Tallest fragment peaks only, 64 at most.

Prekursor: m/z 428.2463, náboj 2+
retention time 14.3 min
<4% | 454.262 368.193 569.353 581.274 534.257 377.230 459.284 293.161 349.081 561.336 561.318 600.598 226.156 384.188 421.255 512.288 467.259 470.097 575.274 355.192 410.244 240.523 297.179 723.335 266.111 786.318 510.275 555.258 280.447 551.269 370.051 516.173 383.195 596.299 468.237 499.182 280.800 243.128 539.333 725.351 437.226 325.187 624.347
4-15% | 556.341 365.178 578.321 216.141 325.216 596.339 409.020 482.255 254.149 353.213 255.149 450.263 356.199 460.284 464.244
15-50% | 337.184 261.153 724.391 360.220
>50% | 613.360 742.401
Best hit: LEGPVVNK (99%)
Formula: C38H66N10O12
Precursor error: -9.5 ppm
Intensity explained: 53%
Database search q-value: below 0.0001
Protein's organism: Bos taurus
Order not shown by the fragments: N7-K8
Fragment matches:
mz,ion
261.153,y2
360.220,y3
459.284,y4
556.341,y5
613.360,y6
742.401,y7
243.128,b2
596.339,y6-NH3
724.391,y7-H2O
254.149,int. GPV
353.213,int. GPVV

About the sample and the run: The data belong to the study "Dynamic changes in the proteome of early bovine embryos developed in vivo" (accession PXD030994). Source organism: Bos taurus. Conditions of this sample: strain: Holstein (donor dams); material: pooled embryos; setting: developed in vivo; time: blastocyst. Protein cleavage by trypsin. Recorded on timsTOF Pro.